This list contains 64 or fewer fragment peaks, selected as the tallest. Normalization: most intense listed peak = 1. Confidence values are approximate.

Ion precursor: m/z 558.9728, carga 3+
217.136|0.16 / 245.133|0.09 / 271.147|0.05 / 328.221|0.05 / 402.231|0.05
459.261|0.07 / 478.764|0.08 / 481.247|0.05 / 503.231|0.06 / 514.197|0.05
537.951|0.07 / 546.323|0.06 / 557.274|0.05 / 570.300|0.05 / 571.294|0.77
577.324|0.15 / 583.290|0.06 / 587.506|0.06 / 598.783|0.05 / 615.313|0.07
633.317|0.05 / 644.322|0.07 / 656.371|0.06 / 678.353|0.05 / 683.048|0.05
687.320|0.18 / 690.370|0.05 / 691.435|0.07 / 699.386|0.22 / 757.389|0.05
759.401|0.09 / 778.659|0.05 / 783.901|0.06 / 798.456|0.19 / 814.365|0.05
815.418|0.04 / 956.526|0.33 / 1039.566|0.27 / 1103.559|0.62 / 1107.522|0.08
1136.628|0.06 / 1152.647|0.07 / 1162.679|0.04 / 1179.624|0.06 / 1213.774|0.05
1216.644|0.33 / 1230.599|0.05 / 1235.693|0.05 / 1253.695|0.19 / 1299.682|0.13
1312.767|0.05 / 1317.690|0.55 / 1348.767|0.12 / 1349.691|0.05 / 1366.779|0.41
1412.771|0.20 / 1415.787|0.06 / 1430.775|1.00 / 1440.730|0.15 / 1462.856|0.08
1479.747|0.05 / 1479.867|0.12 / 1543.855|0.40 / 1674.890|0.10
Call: MLITIM(+15.99)GTVKPNANR (confident)
Mods: oxidation on M6
Formula: C71H127N21O21S2
Mass error: +0.5 ppm
Bond coverage: 9 of 14
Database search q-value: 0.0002
Source protein: Galectin-3 (Lgals3, P16110)
Species: Mus musculus
Assignments: [(571.294, "y5"), (699.386, "y6"), (798.456, "y7"), (956.526, "y9"), (478.764, "y9++"), (1103.559, "y10"), (1216.644, "y11"), (1317.690, "y12"), (1430.775, "y13"), (1543.855, "y14"), (245.133, "b2"), (459.261, "b4"), (1039.566, "y10-CH4SO"), (1152.647, "y11-CH4SO"), (1253.695, "y12-CH4SO"), (1299.682, "y12-H2O"), (1366.779, "y13-CH4SO"), (1412.771, "y13-H2O"), (1479.867, "y14-CH4SO"), (217.136, "a2"), (1674.890, "p"), (328.221, "LIT internal")]

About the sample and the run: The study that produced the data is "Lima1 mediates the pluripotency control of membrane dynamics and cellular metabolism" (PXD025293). Species: Mus musculus. Digestion was done with trypsin. The measurements were made on timsTOF Pro. The peak lists were processed by MaxQuant, which moves fragments of known charge to their 1+ m/z.